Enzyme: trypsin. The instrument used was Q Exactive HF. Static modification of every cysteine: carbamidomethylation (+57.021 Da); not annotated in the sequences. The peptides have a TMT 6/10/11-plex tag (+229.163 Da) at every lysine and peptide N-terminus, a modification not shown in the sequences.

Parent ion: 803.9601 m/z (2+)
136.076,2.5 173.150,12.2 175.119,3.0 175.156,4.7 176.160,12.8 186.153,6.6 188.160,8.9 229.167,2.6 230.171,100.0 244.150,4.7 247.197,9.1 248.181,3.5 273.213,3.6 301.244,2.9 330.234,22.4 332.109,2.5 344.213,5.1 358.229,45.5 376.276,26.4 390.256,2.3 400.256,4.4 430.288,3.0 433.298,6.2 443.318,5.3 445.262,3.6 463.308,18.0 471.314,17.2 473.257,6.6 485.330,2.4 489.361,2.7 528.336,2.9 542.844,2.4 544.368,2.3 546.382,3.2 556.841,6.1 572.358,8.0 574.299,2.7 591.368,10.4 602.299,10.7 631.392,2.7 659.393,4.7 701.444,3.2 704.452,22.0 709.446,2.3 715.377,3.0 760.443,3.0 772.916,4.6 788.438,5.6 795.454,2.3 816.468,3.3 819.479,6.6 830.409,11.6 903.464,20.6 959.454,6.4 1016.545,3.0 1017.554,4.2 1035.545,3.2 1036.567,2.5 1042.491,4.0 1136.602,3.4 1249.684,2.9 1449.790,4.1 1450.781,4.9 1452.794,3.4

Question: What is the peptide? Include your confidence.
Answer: QLTSEN(deam)LQSK (confidence 99%)

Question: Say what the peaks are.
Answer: {"cleaved tag": 230.171, "a1": 330.234, "int SEN(deam)": 332.109, "b1": 358.229, "y1": 376.276, "a2": 443.318, "y2": 463.308, "b2": 471.314, "a3": 544.368, "b3": 572.358, "y3": 591.368, "b4": 659.393, "y4": 704.452, "a5": 760.443, "b5": 788.438, "y5": 819.479, "b6": 903.464, "b7": 1016.545, "y7": 1035.545, "y8": 1136.602, "y9": 1249.684}